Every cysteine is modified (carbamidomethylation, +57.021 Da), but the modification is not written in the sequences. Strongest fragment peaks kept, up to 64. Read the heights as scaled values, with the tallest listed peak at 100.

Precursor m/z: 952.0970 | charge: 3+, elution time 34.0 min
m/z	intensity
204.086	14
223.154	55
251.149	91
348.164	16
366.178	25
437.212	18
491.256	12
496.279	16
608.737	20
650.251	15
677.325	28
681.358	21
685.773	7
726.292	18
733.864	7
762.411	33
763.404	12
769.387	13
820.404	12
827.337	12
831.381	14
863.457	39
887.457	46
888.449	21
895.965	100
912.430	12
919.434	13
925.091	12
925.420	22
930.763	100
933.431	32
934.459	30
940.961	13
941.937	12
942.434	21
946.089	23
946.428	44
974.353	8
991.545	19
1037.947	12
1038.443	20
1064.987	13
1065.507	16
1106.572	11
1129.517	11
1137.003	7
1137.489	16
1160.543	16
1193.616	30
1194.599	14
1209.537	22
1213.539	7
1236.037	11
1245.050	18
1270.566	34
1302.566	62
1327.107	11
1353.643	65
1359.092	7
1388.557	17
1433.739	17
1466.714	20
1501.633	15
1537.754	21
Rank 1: HLDACETM(ox)GNATAICSDKTGTLTTNR [secure]
Mods: oxidation on M8
Formula: C112H188N36O45S3
Calculated mass: 2853.2691 Da
Intensity explained: 68%
Bonds covered: 18 of 25
Ion assignments: y4 = 491.256 | y7 = 762.411 | y8 = 863.457 | y9 = 991.545 | y9^2+ = 496.279 | y10 = 1106.572 | y11 = 1193.616 | y12 = 1353.643 | y12^2+ = 677.325 | y13 = 1466.714 | y13^2+ = 733.864 | y14 = 1537.754 | y14^2+ = 769.387 | y18^2+ = 940.961 | y20^2+ = 1064.987 | y21^2+ = 1129.517 | y22^2+ = 1209.537 | y23^2+ = 1245.050 | y24^2+ = 1302.566 | y25^2+ = 1359.092 | b2 = 251.149 | b3 = 366.178 | b4 = 437.212 | b6 = 726.292 | b7 = 827.337 | b8 = 974.353 | b11^2+ = 608.737 | b13 = 1388.557 | b14 = 1501.633 | y23-18^2+ = 1236.037 | y24-64^2+ = 1270.566 | y25-64^2+ = 1327.107 | b3-18 = 348.164 | b12-18^2+ = 650.251 | b13-18^2+ = 685.773 | b19-18^2+ = 1037.947 | b19-17^2+ = 1038.443 | a2 = 223.154 | prec-64^3+ = 930.763 | prec-18^3+ = 946.089 | prec-17^3+ = 946.428

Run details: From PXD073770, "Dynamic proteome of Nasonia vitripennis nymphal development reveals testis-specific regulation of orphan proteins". The sample was sourced from Nasonia vitripennis. enzyme=trypsin. Measured on Q Exactive HF.